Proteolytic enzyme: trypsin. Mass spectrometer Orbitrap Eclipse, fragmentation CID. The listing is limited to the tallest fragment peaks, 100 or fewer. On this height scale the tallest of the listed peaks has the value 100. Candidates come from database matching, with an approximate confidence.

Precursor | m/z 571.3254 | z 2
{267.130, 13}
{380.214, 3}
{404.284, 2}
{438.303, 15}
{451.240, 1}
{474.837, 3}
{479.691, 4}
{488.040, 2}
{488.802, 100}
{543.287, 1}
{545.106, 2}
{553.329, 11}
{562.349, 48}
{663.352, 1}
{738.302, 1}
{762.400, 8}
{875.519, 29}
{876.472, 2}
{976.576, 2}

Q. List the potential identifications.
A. [TMTpro]-VSGDVLTF
Match probability: 99%
Runners-up: none in contention

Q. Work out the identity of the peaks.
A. y(2)+ at 267.130, y(3)+ at 380.214, b(1)+ at 404.284, b(4)+ at 663.352, b(6)+ at 875.519, b(7)+ at 976.576

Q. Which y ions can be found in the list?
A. y2 and y3.